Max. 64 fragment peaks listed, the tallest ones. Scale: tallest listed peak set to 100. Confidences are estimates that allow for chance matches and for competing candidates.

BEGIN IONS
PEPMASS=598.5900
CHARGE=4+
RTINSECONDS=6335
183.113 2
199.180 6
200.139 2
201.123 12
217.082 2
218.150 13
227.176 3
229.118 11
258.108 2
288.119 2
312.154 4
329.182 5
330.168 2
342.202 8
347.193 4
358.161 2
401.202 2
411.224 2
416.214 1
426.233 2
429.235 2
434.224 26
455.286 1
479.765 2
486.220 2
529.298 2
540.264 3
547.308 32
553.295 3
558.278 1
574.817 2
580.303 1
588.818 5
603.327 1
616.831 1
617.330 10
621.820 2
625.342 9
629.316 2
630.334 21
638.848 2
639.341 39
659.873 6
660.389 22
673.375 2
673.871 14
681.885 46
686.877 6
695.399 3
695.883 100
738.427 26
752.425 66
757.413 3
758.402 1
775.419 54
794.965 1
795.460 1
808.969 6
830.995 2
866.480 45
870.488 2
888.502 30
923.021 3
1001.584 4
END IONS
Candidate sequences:
- LARFNAREFATLIIDILSEAK	secure, 99%
Modified residues: none | Molecular formula: C109H179N29O31 | Calculated monoisotopic mass: 2390.3322 Da | Matched intensity: 78% | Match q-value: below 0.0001 | Precursor neutral mass: 2390.331 Da
Fragment ions: [(218.150, "y2+ +AK"), (347.193, "y3+ +E"), (434.224, "y4+ +S"), (547.308, "y5+ +L"), (660.389, "y6+ +I"), (775.419, "y7+ +D"), (888.502, "y8+ +I"), (1001.584, "y9+ +I"), (673.375, "b6+"), (479.765, "b8++ +RE"), (553.295, "b9++ +F"), (588.818, "b10++ +A"), (639.341, "b11++ +T"), (695.883, "b12++ +L"), (752.425, "b13++ +I"), (808.969, "b14++ +I"), (866.480, "b15++ +D"), (923.021, "b16++ +I"), (200.139, "y2-H2O+"), (201.123, "y2-NH3+"), (329.182, "y3-H2O+"), (330.168, "y3-NH3+"), (416.214, "y4-H2O+"), (529.298, "y5-H2O+"), (757.413, "y7-H2O+"), (870.488, "y8-H2O+"), (580.303, "b10-NH3++"), (630.334, "b11-H2O++"), (686.877, "b12-H2O++"), (199.180, "int LI-CO"), (217.082, "int SE"), (227.176, "int LI"), (229.118, "int ID"), (288.119, "int SEA"), (342.202, "int IID"), (401.202, "int LSEA"), (429.235, "int DILS"), (455.286, "int LIID")]

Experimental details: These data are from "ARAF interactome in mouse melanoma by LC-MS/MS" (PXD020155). Source species: Mus musculus. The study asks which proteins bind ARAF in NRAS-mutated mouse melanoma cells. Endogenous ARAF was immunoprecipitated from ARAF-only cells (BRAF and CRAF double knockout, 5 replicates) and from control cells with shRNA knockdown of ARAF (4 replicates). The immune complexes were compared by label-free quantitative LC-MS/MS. Sample conditions: strain: NRAS-mutated mouse melanoma cells; material: cultured melanoma cells; medium: HAM F-12 with 10% fetal bovine serum; extract: anti-ARAF immunoprecipitation, on-bead tryptic digest. Enzymatic digestion was performed using trypsin. Tandem mass spectra were obtained on Q Exactive HF-X by means of HCD fragmentation.